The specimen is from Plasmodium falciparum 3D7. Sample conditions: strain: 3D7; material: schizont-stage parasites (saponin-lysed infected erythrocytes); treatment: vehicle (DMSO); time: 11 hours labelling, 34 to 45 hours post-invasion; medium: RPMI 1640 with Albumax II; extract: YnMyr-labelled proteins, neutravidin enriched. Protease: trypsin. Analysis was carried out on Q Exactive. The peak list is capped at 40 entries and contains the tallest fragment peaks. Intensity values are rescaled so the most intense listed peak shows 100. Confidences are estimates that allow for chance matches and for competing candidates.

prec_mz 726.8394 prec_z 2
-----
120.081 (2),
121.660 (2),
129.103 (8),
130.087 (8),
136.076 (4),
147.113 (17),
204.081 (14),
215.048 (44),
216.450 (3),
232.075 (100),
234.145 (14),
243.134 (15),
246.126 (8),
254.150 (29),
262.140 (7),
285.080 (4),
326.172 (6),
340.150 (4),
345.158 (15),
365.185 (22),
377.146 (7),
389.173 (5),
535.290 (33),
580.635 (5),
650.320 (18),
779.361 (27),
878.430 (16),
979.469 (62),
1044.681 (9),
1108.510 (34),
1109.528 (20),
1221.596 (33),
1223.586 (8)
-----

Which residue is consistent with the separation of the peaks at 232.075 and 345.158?
Spacing 113.083 -> leucine or isoleucine (L/I), residue mass 113.084.

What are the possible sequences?
AC[+57.0215]IETVEDGLMSK
Confidence: high

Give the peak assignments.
{"y1-H2O": 129.103, "y1-NH3": 130.087, "y1": 147.113, "a2": 204.081, "b2": 232.075, "y2": 234.145, "int(IE)": 243.134, "b3": 345.158, "y3": 365.185, "y5": 535.290, "y6": 650.320, "y7": 779.361, "y8": 878.430, "y9": 979.469, "y10": 1108.510, "y11": 1221.596}